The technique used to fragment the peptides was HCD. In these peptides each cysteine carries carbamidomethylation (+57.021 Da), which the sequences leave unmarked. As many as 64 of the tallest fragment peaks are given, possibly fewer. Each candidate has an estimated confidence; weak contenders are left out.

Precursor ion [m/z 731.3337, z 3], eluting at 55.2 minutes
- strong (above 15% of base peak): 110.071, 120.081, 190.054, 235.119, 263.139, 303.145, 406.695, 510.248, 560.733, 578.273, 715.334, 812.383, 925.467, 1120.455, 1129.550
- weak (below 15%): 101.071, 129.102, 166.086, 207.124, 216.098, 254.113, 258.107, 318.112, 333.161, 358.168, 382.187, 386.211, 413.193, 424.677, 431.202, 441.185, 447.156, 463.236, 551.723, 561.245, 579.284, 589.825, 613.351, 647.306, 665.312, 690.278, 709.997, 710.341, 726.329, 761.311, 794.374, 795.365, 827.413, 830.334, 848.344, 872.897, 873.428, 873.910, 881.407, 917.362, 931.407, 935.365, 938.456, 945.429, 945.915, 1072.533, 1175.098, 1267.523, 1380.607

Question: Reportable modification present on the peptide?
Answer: Yes. Mods: acetylation on the N-terminus and oxidation on M1.

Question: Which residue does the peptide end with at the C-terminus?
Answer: Phenylalanine (F).

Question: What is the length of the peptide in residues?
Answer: It contains 18 residues.

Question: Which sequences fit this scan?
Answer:
- [Acetyl]-M[Oxidation]QEKDASSQGFLPHFQHF (prob. 0.99)

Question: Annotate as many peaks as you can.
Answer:
| m/z | ion |
|---|---|
| 101.071 | Q immonium |
| 110.071 | H immonium |
| 120.081 | F immonium |
| 166.086 | y1+ |
| 190.054 | b1+ |
| 207.124 | int PH-CO |
| 216.098 | int SQ |
| 235.119 | int PH |
| 254.113 | b2-CH4SO+ |
| 258.107 | int QE |
| 303.145 | y2+ |
| 318.112 | b2+ |
| 358.168 | y5++ |
| 382.187 | int PHF |
| 406.695 | y6++ |
| 413.193 | y3-H2O+ |
| 424.677 | b7++ |
| 431.202 | y3+ |
| 447.156 | b3+ |
| 463.236 | y7++ |
| 510.248 | int PHFQ |
| 551.723 | b10-H2O++ |
| 560.733 | b10++ |
| 561.245 | y4-NH3+ |
| 578.273 | y4+ |
| 647.306 | int PHFQH |
| 690.278 | b5+ |
| 709.997 | precursor-CH4SO+++ |
| 715.334 | y5+ |
| 761.311 | b6+ |
| 795.365 | y6-NH3+ |
| 812.383 | y6+ |
| 830.334 | b7-H2O+ |
| 848.344 | b7+ |
| 872.897 | b15-NH3++ |
| 873.428 | y15++ |
| 881.407 | b15++ |
| 917.362 | b8-H2O+ |
| 925.467 | y7+ |
| 935.365 | b8+ |
| 945.429 | b16++ |
| 1072.533 | y8+ |
| 1120.455 | b10+ |
| 1129.550 | y9+ |
| 1267.523 | b11+ |
| 1380.607 | b12+ |

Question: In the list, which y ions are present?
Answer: y1, y2, y3, y4, y5, y6, y7, y8, y9 and y15.

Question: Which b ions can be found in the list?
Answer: b1, b2, b3, b5, b6, b7, b8, b10, b11, b12, b15 and b16.